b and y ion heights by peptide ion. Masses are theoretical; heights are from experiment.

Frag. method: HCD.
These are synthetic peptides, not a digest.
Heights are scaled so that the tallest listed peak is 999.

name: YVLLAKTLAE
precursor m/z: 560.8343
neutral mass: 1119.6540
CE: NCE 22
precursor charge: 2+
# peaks
148.060:174 [y1]
219.098:158 [y2]
263.139:999 [b2]
332.182:9 [y3]
373.226:4 [y7++]
376.223:398 [b3]
429.768:203 [y8++]
433.229:16 [y4]
451.789:7 [b8++]
479.303:20 [y9++]
487.308:21 [b9++]
489.307:110 [b4]
560.344:63 [b5]
561.324:295 [y5]
632.361:486 [y6]
688.439:8 [b6]
745.445:401 [y7]
789.487:17 [b7]
858.529:975 [y8]
902.571:68 [b8]
957.598:32 [y9]
973.608:94 [b9]

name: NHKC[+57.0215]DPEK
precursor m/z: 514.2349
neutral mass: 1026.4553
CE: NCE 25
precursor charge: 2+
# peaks
147.113:128 [y1]
252.109:350 [b2]
276.155:16 [y2]
373.208:999 [y3]
380.204:57 [b3]
441.182:58 [b7++]
457.213:217 [y7++]
540.235:12 [b4]
648.266:166 [y5]
655.262:794 [b5]
776.361:387 [y6]
881.357:98 [b7]

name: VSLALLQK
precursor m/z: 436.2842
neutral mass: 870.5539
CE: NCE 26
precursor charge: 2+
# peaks
147.113:66 [y1]
187.108:566 [b2]
251.173:3 [y4++]
275.171:138 [y2]
286.692:2 [y5++]
300.192:52 [b3]
343.234:204 [y6++]
371.229:56 [b4]
386.750:41 [y7++]
388.255:176 [y3]
484.313:25 [b5]
501.340:278 [y4]
572.377:671 [y5]
597.397:8 [b6]
685.461:955 [y6]
725.456:4 [b7]
772.493:999 [y7]